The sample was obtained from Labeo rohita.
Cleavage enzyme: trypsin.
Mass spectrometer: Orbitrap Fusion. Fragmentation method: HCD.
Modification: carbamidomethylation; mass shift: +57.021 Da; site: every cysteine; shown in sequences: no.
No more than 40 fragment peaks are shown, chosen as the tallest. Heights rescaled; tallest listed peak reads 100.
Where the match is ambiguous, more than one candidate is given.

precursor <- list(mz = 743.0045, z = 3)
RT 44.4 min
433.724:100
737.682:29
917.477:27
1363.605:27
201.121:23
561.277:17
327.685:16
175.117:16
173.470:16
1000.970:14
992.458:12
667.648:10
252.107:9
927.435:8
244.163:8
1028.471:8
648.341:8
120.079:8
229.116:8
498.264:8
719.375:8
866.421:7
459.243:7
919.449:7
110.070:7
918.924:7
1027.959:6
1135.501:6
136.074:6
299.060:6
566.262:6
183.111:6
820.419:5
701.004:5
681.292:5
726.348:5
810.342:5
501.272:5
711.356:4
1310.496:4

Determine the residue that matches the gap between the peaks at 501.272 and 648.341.
That is a gap of 147.069, so it matches phenylalanine (F) (residue mass 147.068).

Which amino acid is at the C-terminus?
R = arginine.

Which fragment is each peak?
917.477 y9; 175.117 y1; 252.107 b2; 648.341 y6; 120.079 imm(F); 719.375 y7; 459.243 y9++; 110.070 imm(H); 566.262 b5; 820.419 y8; 681.292 b6; 810.342 b7; 501.272 y5; 1310.496 b11

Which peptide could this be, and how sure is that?
NHNSIDEQDQEPTAFSPAAR (firm, 99%)

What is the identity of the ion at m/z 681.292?
Peak at m/z 681.292, assigned b6: the first 6 residues (NHNSID), charge 1+.